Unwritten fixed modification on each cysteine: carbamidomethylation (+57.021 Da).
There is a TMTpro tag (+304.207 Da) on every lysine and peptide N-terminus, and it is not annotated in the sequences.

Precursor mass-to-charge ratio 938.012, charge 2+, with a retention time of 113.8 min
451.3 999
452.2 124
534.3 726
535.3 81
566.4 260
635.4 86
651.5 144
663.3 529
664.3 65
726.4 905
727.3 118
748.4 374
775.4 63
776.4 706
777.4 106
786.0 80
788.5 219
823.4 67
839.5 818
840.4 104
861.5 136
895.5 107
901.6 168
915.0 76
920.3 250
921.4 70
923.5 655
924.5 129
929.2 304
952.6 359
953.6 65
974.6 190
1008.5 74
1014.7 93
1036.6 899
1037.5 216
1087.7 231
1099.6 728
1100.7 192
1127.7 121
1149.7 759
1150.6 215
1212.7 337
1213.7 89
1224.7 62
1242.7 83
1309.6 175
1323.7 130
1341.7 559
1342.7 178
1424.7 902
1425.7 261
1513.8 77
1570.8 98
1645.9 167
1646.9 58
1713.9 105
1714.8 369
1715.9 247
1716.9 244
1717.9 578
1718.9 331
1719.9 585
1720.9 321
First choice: GGDEIFLLCDK
Assignment confidence: 0.99
Modifications: only the fixed ones | Monoisotopic mass: 1874.0105 Da | Share of listed intensity explained: 70% | Stretches of unproven order: G2-D3
Ions assigned:
451.3 999 y1
452.2 124 y1 13C
534.3 726 b3
535.3 81 b3 13C
566.4 260 y2
635.4 86 a4
651.5 144 ?
663.3 529 b4
664.3 65 b4 13C
726.4 905 y3
727.3 118 y3 13C
748.4 374 ?
775.4 63 ?
776.4 706 b5
777.4 106 b5 13C
786.0 80 ?
788.5 219 ?
823.4 67 ?
839.5 818 y4
840.4 104 y4 13C
861.5 136 ?
895.5 107 a6
901.6 168 ?
915.0 76 ?
920.3 250 ?
921.4 70 ?
923.5 655 b6
924.5 129 b6 13C
929.2 304 p-H2O++
952.6 359 y5
953.6 65 y5 13C
974.6 190 ?
1008.5 74 a7
1014.7 93 ?
1036.6 899 b7
1037.5 216 b7 13C
1087.7 231 ?
1099.6 728 y6
1100.7 192 y6 13C
1127.7 121 ?
1149.7 759 b8
1150.6 215 b8 13C
1212.7 337 y7
1213.7 89 y7 13C
1224.7 62 ?
1242.7 83 ?
1309.6 175 b9
1323.7 130 y8-H2O
1341.7 559 y8
1342.7 178 y8 13C
1424.7 902 b10
1425.7 261 b10 13C
1513.8 77 y10
1570.8 98 ?
1645.9 167 ?
1646.9 58 ?
1713.9 105 ?
1714.8 369 ?
1715.9 247 ?
1716.9 244 ?
1717.9 578 ?
1718.9 331 ?
1719.9 585 ?
1720.9 321 ?

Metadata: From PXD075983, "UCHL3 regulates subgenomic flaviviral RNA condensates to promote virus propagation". Sample species: Homo sapiens. The enzyme used for digestion was trypsin. These are CID spectra acquired on Q Exactive HF. The fragment scans are low resolution (about ±0.5 m/z).